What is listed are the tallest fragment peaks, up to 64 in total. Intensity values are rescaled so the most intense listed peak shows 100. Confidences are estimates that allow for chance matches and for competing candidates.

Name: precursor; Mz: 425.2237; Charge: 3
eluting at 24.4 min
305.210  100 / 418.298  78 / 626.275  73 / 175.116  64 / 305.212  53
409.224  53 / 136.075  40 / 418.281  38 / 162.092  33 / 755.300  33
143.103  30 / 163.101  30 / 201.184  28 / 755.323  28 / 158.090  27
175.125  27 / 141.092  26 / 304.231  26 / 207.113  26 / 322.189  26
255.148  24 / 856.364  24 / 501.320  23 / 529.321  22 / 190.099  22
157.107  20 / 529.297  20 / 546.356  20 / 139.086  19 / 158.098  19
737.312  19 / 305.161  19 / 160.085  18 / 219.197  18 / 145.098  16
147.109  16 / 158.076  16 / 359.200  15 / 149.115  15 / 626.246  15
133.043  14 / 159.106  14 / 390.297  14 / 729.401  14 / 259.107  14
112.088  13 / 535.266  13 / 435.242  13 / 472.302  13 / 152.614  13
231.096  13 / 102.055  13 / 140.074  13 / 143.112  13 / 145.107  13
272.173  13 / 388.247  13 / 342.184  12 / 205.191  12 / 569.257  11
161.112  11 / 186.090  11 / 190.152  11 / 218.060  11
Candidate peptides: {"[+304.2054]-LTEGC[+57.0215]SFR": 0.99}
Modified residues: an iTRAQ 8-plex tag on the N-terminus and carbamidomethylation on C5 | Theoretical neutral mass: 1272.6439 Da | Share of listed intensity explained: 35% | Bonds covered: 7 of 7 | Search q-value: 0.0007 | Neutral mass: 1272.649 Da
Identified fragments:
305.210  100 [unknown] / 418.298  78 [b1] / 626.275  73 [y5] / 175.116  64 [y1] / 305.212  53 [intact tag]
409.224  53 [y3] / 136.075  40 [unknown] / 418.281  38 [unknown] / 162.092  33 [unknown] / 755.300  33 [unknown]
143.103  30 [unknown] / 163.101  30 [unknown] / 201.184  28 [unknown] / 755.323  28 [y6] / 158.090  27 [y1-17]
175.125  27 [unknown] / 141.092  26 [unknown] / 304.231  26 [unknown] / 207.113  26 [unknown] / 322.189  26 [y2]
255.148  24 [unknown] / 856.364  24 [y7] / 501.320  23 [unknown] / 529.321  22 [unknown] / 190.099  22 [unknown]
157.107  20 [unknown] / 529.297  20 [unknown] / 546.356  20 [unknown] / 139.086  19 [unknown] / 158.098  19 [unknown]
737.312  19 [y6-18] / 305.161  19 [y2-17] / 160.085  18 [unknown] / 219.197  18 [unknown] / 145.098  16 [unknown]
147.109  16 [unknown] / 158.076  16 [unknown] / 359.200  15 [unknown] / 149.115  15 [unknown] / 626.246  15 [unknown]
133.043  14 [C(cam) immonium] / 159.106  14 [unknown] / 390.297  14 [a1] / 729.401  14 [unknown] / 259.107  14 [unknown]
112.088  13 [R-17 immonium] / 535.266  13 [unknown] / 435.242  13 [unknown] / 472.302  13 [unknown] / 152.614  13 [unknown]
231.096  13 [unknown] / 102.055  13 [E immonium] / 140.074  13 [unknown] / 143.112  13 [unknown] / 145.107  13 [unknown]
272.173  13 [unknown] / 388.247  13 [unknown] / 342.184  12 [unknown] / 205.191  12 [unknown] / 569.257  11 [y4]
161.112  11 [unknown] / 186.090  11 [unknown] / 190.152  11 [unknown] / 218.060  11 [unknown]

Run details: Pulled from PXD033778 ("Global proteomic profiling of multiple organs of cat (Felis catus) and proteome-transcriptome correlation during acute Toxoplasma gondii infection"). The sample was sourced from Felis catus. Recorded for this sample: time: 7 days post-infection. The sample was digested using trypsin. The instrument was TripleTOF 5600.